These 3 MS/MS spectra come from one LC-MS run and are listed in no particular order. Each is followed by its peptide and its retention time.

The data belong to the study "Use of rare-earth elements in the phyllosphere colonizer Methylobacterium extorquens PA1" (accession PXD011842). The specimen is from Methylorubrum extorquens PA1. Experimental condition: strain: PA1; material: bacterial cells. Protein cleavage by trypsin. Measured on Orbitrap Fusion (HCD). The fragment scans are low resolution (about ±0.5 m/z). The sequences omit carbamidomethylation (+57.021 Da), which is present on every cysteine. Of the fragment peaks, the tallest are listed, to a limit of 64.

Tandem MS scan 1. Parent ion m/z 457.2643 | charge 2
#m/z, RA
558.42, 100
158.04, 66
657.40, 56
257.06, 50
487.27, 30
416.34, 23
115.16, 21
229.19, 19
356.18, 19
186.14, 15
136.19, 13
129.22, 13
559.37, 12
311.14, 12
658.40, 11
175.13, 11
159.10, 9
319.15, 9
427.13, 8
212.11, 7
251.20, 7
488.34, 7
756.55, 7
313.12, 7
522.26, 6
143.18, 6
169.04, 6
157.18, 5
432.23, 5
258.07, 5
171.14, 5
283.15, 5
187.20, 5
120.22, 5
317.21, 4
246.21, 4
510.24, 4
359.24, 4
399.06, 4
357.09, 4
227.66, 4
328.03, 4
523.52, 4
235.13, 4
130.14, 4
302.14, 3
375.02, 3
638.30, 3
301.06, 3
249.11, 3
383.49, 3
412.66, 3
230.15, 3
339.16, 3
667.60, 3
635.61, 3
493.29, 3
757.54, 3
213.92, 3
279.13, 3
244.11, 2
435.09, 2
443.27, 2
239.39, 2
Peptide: (+43.01)-NVVAAGLAR
Chance of being right: 0.90
Identified fragments:
158.04,b1+
175.13,y1+
229.19,a2+ or y2-NH3+
246.21,y2+
257.06,b2+
339.16,b3-NH3+
356.18,b3+
357.09,b3+ 13C
359.24,y3+
416.34,y4+
427.13,b4+
487.27,y5+
488.34,y5+ 13C
558.42,y6+
559.37,y6+ 13C
657.40,y7+
658.40,y7+ 13C
756.55,y8+
757.54,y8+ 13C
RT: 55.4 min

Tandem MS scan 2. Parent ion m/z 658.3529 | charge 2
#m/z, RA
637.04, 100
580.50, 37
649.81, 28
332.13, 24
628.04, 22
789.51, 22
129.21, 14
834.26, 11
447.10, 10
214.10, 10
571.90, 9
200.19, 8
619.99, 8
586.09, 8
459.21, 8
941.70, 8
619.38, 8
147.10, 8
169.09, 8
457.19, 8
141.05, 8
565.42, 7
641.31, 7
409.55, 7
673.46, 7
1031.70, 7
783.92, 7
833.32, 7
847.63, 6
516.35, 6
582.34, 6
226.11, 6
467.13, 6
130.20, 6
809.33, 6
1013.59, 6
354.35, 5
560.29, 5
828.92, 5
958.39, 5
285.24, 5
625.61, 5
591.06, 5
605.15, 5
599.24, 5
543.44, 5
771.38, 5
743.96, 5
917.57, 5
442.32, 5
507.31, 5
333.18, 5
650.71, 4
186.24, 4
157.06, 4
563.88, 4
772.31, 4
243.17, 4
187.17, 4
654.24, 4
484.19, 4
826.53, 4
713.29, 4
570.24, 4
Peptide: (+43.01)-LGANKTQIDGQK
Chance of being right: 0.90
Identified fragments:
129.21,a1+ or y1-H2O+
147.10,y1+
157.06,b1+
186.24,a2+
214.10,b2+
285.24,b3+
332.13,y3+
447.10,y4+
459.21,y8++
560.29,y5+
580.50,y11++
771.38,y7-H2O+
789.51,y7+
917.57,y8+
RT: 28.0 min

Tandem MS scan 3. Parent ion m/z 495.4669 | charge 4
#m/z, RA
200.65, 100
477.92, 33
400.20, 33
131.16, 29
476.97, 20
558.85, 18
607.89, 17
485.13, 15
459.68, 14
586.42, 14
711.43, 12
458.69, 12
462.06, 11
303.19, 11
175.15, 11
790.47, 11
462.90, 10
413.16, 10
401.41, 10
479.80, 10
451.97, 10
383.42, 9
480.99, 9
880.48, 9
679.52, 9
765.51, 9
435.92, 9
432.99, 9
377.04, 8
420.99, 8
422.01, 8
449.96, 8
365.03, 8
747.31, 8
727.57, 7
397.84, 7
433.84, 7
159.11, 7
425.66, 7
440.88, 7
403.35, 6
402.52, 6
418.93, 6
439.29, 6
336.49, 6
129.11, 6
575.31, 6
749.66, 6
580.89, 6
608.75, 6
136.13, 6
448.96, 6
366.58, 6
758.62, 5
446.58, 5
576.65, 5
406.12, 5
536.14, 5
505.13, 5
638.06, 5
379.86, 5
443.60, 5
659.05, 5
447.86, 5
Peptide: SAM(+15.99)GYHNQGHDSYDPKR
Chance of being right: 0.98
Identified fragments:
131.16,a2+
136.13,imm Y
159.11,b2+
175.15,y1+
200.65,y3++
303.19,y2+
400.20,y3+
558.85,y14+++
607.89,b11++ or y15+++
659.05,y11++
727.57,y12++
747.31,y6-H2O+
765.51,y6+
790.47,b14++
880.48,y7+
RT: 8.0 min